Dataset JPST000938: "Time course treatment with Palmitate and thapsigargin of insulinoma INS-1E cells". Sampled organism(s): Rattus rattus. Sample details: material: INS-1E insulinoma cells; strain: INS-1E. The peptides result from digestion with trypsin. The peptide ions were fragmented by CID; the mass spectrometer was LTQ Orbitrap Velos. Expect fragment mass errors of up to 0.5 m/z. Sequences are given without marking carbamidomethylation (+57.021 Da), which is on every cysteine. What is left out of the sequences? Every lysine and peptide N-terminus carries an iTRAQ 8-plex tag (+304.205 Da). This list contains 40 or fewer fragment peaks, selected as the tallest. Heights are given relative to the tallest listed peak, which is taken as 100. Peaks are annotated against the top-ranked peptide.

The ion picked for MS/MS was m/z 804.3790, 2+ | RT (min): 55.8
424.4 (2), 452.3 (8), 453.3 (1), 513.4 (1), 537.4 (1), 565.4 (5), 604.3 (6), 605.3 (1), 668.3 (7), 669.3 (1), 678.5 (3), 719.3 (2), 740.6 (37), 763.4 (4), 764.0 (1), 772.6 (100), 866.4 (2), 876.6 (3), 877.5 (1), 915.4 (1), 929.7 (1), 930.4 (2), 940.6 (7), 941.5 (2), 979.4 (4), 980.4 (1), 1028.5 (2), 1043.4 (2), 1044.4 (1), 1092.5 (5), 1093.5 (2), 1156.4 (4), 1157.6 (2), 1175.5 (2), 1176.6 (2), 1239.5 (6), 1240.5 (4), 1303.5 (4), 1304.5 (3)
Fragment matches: y5 at 668.3; y8 at 1043.4; y9 at 1156.4; b1 at 452.3; b2 at 565.4; b3 at 678.5; b5 at 940.6; a1 at 424.4; b1 M+1 at 453.3; y5 M+1 at 669.3; b5 M+1 at 941.5; y8 M+1 at 1044.4; y9 M+1 at 1157.6
What it could be:
1. FILM(ox)DCM(ox)EGR: 0.90
PTMs: oxidation on M4 and oxidation on M7
Chemical formula: C60[13C]7H110N17[15N]O21S3
Precursor error: -1.6 ppm
Explained intensity: 19%
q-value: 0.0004
Protein match: Ragulator complex protein LAMTOR2 (Lamtor2, A6J687)
Position in protein: 71-80